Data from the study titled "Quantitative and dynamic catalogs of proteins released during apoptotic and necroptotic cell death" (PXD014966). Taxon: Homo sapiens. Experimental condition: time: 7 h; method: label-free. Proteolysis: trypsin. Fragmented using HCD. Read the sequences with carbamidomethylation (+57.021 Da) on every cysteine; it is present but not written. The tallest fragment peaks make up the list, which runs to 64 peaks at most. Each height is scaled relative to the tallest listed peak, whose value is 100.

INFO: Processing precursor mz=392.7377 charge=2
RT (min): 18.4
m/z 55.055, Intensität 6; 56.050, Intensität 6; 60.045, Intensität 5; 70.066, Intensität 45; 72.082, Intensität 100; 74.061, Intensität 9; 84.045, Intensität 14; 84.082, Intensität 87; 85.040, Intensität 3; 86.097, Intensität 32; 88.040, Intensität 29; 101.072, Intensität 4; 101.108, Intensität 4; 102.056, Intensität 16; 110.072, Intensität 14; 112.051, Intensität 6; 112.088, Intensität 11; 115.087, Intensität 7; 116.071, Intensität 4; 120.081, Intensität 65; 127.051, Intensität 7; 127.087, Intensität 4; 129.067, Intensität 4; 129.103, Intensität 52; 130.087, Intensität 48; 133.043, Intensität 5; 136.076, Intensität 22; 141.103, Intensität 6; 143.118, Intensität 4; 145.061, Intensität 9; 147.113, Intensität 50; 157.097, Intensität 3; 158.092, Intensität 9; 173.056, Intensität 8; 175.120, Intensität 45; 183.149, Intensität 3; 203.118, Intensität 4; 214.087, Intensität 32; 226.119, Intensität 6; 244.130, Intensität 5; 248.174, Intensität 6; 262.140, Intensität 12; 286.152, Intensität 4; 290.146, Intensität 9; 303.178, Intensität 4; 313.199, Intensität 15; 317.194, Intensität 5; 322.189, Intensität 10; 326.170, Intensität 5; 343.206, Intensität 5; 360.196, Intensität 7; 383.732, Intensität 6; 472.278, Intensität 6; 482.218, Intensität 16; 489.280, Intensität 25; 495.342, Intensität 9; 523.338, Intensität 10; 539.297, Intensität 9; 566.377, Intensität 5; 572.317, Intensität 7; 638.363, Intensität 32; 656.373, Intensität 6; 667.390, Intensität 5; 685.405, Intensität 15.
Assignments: immonium P at 70.066 | immonium V at 72.082 | immonium K-NH3 at 84.082 | immonium L/I at 86.097 | immonium D at 88.040 | immonium K at 101.108 | immonium R-NH3 at 112.088 | a2 at 129.103 | y1-NH3 at 130.087 | y1 at 147.113 | b2 at 157.097 | y2-H2O at 244.130 | y2 at 262.140 | b3 at 313.199 | PLD internal at 326.170 | y6^2+ at 343.206 | precursor-H2O^2+ at 383.732 | y4 at 472.278 | a5 at 495.342 | b5 at 523.338 | b6 at 638.363 | y6-H2O at 667.390 | y6 at 685.405
Candidates:
1. VGRPLDK, good
Mods: none; Formula: C34H61N11O10; Mass error: +0.7 ppm; Explained intensity: 57%; Cleavages seen: 5 of 6; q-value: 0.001; Termini: one end was not made by the enzyme; Residues the ladder does not order: P4-L5